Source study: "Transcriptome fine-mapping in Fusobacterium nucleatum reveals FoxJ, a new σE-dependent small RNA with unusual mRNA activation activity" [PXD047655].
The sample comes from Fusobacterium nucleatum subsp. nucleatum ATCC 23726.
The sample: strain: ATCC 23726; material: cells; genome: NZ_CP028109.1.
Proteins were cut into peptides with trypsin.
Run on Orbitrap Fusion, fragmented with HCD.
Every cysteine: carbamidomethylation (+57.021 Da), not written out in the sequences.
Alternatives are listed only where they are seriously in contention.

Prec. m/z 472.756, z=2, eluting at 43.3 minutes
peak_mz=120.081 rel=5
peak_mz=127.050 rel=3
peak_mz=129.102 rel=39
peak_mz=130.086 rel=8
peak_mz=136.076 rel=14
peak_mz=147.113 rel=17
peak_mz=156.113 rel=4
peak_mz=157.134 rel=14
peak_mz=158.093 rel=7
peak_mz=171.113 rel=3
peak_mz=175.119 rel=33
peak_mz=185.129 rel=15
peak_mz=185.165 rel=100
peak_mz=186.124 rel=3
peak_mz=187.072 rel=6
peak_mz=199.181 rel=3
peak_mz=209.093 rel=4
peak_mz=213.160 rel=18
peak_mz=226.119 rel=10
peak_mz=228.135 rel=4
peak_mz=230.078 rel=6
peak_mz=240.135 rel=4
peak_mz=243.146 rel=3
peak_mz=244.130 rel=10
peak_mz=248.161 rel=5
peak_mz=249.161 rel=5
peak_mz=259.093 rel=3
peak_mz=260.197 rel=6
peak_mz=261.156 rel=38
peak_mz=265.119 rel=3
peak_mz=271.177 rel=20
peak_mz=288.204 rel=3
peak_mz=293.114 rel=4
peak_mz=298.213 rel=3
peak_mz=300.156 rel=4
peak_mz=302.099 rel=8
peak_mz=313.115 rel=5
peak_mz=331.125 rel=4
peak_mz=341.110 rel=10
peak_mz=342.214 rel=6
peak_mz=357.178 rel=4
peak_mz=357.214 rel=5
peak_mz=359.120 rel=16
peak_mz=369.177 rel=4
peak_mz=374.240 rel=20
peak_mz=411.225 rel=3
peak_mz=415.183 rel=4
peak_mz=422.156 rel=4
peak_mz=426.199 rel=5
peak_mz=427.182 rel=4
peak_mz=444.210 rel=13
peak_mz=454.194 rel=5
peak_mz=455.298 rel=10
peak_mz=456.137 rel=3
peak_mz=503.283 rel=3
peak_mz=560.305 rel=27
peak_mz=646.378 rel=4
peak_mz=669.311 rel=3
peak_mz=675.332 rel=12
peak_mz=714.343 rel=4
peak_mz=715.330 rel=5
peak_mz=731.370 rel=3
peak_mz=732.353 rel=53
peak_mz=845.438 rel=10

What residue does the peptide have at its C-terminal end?
Lysine (K).

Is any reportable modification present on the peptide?
Yes, this peptide carries deamidation on N4.

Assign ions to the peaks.
  147.113 y1
  261.156 y2
  374.240 y3
  503.283 y4
  560.305 y5
  675.332 y6
  732.353 y7
  845.438 y8
  213.160 b2
  129.102 y1-H2O
  130.086 y1-NH3
  243.146 y2-H2O
  244.130 y2-NH3
  357.214 y3-NH3
  714.343 y7-H2O
  715.330 y7-NH3
  185.165 a2
  171.113 int(LG)
  187.072 int(GE)
  228.135 int(LN)
  230.078 int(GN(deam)G)
  300.156 int(GEL)
  302.099 int(N(deam)GE)
  357.178 int(ELN)
  359.120 int(GN(deam)GE)
  415.183 int(N(deam)GEL)

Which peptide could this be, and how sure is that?
#1 VLGN(deam)GELNK: 99%

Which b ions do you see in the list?
b2.

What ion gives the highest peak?
That peak, m/z 185.165, is a2: the first 2 residues (VL), charge 1+, minus CO.

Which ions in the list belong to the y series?
y1, y2, y3, y4, y5, y6, y7 and y8.

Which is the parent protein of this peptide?
Large ribosomal subunit protein uL15 (rplO, Q8RIH5), residues 112 to 120.